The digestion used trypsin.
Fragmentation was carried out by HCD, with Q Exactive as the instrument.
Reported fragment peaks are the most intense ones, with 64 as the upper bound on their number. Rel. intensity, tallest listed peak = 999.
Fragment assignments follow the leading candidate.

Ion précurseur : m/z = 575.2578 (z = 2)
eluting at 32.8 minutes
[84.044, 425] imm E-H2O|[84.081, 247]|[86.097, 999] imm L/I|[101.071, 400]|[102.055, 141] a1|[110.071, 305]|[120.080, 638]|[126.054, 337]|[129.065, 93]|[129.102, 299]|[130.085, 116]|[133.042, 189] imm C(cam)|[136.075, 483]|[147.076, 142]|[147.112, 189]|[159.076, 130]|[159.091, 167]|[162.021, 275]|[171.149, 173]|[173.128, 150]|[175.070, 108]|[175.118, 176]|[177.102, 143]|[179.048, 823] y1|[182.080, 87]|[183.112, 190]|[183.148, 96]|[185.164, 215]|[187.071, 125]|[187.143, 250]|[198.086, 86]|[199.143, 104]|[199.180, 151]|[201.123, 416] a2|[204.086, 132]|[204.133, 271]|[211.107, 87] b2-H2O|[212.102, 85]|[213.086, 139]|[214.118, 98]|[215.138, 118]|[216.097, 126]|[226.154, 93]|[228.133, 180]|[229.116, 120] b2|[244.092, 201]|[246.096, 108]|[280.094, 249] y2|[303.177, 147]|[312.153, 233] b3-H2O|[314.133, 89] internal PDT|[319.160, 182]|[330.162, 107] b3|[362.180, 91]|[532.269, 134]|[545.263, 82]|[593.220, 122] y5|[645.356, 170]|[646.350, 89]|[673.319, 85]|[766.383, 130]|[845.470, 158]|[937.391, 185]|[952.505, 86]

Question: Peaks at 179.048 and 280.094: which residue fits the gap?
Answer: The distance between the peaks is 101.046, which fits the residue mass of threonine (T), 101.048.

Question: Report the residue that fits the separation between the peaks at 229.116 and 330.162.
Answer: Peak-to-peak difference 101.046; matches threonine (T), residue mass 101.048.

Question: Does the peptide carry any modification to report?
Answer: Yep: carbamidomethylation on C10.

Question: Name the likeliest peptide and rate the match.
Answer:
* EVTINPDTTC(cam), 0.99

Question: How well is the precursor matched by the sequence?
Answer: The calculated m/z equals 575.2583; accordingly, the error equals -0.8 ppm.

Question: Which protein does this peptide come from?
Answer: Pancreatic alpha-amylase (AMY2A, P04746), residues 384 to 393 (not unique: other genes encoding it, 2).

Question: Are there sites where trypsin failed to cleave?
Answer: The peptide contains none.

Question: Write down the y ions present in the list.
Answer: y1, y2 and y5.